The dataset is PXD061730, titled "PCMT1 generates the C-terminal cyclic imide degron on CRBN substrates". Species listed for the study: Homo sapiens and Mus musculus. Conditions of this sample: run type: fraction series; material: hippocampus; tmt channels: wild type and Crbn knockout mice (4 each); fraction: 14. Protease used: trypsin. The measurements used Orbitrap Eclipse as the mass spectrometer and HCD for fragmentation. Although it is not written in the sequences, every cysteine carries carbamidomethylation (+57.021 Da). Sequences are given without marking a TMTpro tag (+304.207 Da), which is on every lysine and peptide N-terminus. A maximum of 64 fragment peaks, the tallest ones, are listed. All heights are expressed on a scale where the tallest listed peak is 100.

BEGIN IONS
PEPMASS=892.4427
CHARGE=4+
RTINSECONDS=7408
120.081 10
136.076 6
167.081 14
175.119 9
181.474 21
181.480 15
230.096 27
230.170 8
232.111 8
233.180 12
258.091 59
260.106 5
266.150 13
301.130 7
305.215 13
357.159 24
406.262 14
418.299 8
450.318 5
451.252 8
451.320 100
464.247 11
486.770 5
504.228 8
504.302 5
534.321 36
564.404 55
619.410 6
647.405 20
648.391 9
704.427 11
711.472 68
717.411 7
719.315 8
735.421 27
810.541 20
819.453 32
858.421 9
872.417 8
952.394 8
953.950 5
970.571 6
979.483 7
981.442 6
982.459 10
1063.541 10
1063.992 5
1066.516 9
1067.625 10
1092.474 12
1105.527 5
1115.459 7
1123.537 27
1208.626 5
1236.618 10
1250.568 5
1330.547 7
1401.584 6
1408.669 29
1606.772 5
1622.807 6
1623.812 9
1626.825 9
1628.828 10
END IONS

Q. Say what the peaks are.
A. 451.320 -> y1, 711.472 -> y3, 258.091 -> int. PC, 564.404 -> y2, 534.321 -> b2, 819.453 -> b5, 1408.669 -> b11, 230.096 -> int. PC-CO, 1123.537 -> b8, 357.159 -> int. PCV, 647.405 -> b3, 810.541 -> y4, 406.262 -> b1, 305.215 -> whole tag, 704.427 -> b4, 120.081 -> immonium F, 982.459 -> b16++, 1067.625 -> y6, 1236.618 -> b9, 1066.516 -> b7, 232.111 -> int. CV-CO, 872.417 -> b14++, 719.315 -> int. PTHYGY, 504.228 -> int. PCVF, 301.130 -> int. HY, 979.483 -> b6, 136.076 -> immonium Y, 619.410 -> a3, 970.571 -> y5, 1606.772 -> b13, 260.106 -> int. CV, 1250.568 -> b21++, 953.950 -> b15++, 1063.992 -> b17++, 1208.626 -> a9, 1105.527 -> b8-H2O

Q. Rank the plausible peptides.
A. TQLGDCSGIGDPTHYGYSTGQPCVFIK (very high, 99%)

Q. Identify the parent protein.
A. Sodium/potassium-transporting ATPase subunit beta-2 (Atp1b2, P14231, Mus musculus), residues 155 to 181.

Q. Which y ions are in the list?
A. y1, y2, y3, y4, y5 and y6.

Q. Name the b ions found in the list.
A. b1, b2, b3, b4, b5, b6, b7, b8, b9, b11, b13, b14, b15, b16, b17 and b21.